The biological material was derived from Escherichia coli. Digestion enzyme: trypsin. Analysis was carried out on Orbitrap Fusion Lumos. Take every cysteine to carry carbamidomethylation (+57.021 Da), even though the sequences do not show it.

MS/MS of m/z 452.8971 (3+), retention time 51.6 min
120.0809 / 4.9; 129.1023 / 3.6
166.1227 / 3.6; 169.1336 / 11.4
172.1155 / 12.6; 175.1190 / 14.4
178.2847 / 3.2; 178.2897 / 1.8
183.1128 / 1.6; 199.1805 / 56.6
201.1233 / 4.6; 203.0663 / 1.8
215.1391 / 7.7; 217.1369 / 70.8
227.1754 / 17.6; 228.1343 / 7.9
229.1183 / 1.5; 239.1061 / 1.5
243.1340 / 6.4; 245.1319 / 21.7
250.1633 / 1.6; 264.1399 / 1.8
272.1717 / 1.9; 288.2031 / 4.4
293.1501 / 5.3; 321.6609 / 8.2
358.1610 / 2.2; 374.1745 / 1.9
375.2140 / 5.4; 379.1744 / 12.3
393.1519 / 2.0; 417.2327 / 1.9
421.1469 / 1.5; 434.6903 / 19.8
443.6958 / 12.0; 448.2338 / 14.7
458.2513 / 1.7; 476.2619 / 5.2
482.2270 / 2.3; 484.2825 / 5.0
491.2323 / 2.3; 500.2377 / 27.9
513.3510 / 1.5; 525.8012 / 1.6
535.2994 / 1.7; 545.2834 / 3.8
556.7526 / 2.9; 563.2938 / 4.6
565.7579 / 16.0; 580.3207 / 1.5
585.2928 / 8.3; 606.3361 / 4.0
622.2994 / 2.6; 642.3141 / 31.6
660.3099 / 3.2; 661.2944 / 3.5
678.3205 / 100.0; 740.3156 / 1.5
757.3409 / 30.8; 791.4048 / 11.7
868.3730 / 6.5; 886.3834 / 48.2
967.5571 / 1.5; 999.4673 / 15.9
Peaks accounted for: 175.12 is y1 +R | 288.20 is y2 +L | 448.23 is y3 +C | 585.29 is y4 +H | 293.15 is y4^2 | 642.31 is y5 +G | 321.66 is y5^2 | 757.34 is y6 +D | 379.17 is y6^2 | 886.38 is y7 +E | 443.70 is y7^2 | 999.47 is y8 +L | 500.24 is y8^2 | 565.76 is y9^2 +M | 622.30 is y10^2 +L | 227.18 is b2 +LL | 740.32 is y6-17 | 868.37 is y7-18 | 434.69 is y7-18^2 | 491.23 is y8-18^2 | 556.75 is y9-18^2 | 199.18 is a2 | 215.14 is internal LE-28 | 217.14 is internal LM-28 | 243.13 is internal LE | 245.13 is internal LM | 358.16 is internal LED | 374.17 is internal MLE
ID: LLMLEDGHCLR
Reliability: 99%
Formula: C57H97N17O17S2; Error: +0.4 ppm; Intensity explained: 67%; Backbone bonds with an ion: 10 of 10; Measured neutral mass: 1355.669 Da; Residues the ladder does not order: none